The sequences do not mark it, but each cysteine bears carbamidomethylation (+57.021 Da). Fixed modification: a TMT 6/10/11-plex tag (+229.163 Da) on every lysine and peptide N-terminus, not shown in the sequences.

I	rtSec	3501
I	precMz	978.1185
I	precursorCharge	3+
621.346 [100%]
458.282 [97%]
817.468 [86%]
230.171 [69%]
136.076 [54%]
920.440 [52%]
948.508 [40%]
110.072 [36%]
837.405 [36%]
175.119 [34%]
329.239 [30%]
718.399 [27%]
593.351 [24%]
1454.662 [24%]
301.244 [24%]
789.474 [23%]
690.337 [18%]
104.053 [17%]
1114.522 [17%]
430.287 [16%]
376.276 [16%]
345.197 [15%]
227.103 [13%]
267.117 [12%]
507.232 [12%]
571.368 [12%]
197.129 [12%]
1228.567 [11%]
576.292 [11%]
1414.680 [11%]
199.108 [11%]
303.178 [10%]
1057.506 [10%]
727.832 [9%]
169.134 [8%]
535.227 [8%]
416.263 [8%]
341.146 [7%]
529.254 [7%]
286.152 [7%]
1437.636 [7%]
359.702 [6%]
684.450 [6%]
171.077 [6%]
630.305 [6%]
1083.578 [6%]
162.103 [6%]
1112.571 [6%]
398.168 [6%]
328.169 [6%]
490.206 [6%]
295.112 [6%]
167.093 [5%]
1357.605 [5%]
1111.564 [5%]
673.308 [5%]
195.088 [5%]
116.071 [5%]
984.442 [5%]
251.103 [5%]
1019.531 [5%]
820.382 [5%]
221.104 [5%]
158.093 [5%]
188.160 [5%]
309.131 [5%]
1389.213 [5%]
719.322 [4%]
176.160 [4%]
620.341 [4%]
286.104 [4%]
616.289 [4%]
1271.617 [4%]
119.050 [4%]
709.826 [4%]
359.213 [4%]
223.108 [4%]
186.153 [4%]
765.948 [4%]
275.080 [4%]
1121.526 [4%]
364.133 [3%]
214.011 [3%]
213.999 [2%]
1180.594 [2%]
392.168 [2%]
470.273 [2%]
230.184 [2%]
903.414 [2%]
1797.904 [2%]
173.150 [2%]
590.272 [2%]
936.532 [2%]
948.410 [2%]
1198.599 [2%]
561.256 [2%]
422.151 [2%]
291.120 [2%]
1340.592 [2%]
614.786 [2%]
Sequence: VEYPVMYSTDPENGHM[Oxidation]FNCIQR, very strong, 99%
Mods: oxidation on M16 | Chemical formula: C124[13C]4H191N32[15N]O40S3 | Calculated monoisotopic mass: 2931.3193 Da | Cleavages seen: 17 of 21 | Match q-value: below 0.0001 | Source protein: Glutathione S-transferase 3, mitochondrial (Mgst3, Q9CPU4) | Organism: Mus musculus | Observed mass: 2931.334 Da | Order not fixed by the main ion series: T9-D10, P11-G14
Assigned peaks:
* 104.053 = immonium M
* 110.072 = immonium H
* 136.076 = immonium Y
* 158.093 = y1-NH3
* 167.093 = internal-GH-CO
* 169.134 = internal-PV-CO
* 175.119 = y1
* 195.088 = internal-GH
* 197.129 = internal-PV
* 199.108 = internal-PE-CO
* 223.108 = internal-YS-CO
* 227.103 = internal-PE
* 230.171 = intact tag
* 251.103 = internal-YS
* 267.117 = internal-MY-CO
* 275.080 = internal-NC
* 286.152 = y2-NH3
* 295.112 = internal-MY
* 301.244 = a1
* 303.178 = y2
* 309.131 = internal-NGH
* 328.169 = internal-PVM
* 329.239 = b1
* 341.146 = internal-PEN
* 398.168 = internal-PENG
* 416.263 = y3
* 422.151 = internal-FNC
* 430.287 = a2
* 458.282 = b2
* 529.254 = y8-CH4SO++
* 535.227 = internal-PENGH
* 561.256 = y8++
* 576.292 = y4
* 593.351 = a3
* 621.346 = b3
* 673.308 = y5-NH3
* 690.337 = y5
* 718.399 = b4
* 789.474 = a5
* 817.468 = b5
* 820.382 = y6-NH3
* 837.405 = y6
* 920.440 = y7-CH4SO
* 948.508 = b6
* 984.442 = y7
* 1057.506 = y8-CH4SO
* 1083.578 = a7
* 1111.564 = b7
* 1112.571 = b7 13C
* 1114.522 = y9-CH4SO
* 1180.594 = b8-H2O
* 1198.599 = b8
* 1228.567 = y10-CH4SO
* 1357.605 = y11-CH4SO
* 1414.680 = b10
* 1454.662 = y12-CH4SO

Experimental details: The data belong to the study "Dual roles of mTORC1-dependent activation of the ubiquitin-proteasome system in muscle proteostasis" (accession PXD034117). The sample was prepared from Mus musculus. Recorded for this sample: material: skeletal muscle. The proteins were cleaved with trypsin. The instrument used was Q Exactive HF.